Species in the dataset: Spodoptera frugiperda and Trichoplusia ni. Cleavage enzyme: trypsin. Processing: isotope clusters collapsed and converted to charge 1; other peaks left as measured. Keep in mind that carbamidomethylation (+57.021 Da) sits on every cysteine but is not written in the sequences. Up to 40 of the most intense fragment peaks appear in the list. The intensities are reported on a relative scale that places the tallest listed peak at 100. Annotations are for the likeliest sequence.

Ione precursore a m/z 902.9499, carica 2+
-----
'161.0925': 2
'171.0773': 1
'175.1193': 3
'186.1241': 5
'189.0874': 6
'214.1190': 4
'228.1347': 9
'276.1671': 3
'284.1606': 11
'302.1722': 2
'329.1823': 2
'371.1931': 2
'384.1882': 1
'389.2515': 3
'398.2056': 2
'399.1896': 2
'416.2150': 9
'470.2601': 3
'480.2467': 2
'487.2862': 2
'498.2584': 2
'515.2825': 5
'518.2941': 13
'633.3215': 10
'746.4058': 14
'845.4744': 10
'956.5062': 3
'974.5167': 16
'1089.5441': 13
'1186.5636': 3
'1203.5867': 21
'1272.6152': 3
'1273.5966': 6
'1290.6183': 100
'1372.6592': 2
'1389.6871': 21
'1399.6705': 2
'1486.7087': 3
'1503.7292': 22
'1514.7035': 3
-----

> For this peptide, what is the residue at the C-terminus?
Arginine (R).

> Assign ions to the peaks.
175.1193	y1
276.1671	y2
389.2515	y3
518.2941	y4
633.3215	y5
746.4058	y6
845.4744	y7
974.5167	y8
1089.5441	y9
1203.5867	y10
1290.6183	y11
1389.6871	y12
1503.7292	y13
189.0874	b2
302.1722	b3
416.2150	b4
515.2825	b5
956.5062	y8-H2O
1186.5636	y10-NH3
1272.6152	y11-H2O
1273.5966	y11-NH3
1372.6592	y12-NH3
1486.7087	y13-NH3
171.0773	b2-H2O
284.1606	b3-H2O
398.2056	b4-H2O
399.1896	b4-NH3
498.2584	b5-NH3
161.0925	a2
487.2862	a5
186.1241	internal-NV-CO
214.1190	internal-NV
228.1347	internal-IN
329.1823	internal-TIN

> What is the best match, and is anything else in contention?
  STINVSNDEVIDEITR 99%

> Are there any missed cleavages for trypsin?
It has none.

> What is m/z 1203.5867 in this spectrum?
m/z 1203.5867: y10, the last 10 residues (NDEVIDEITR), charge 1+.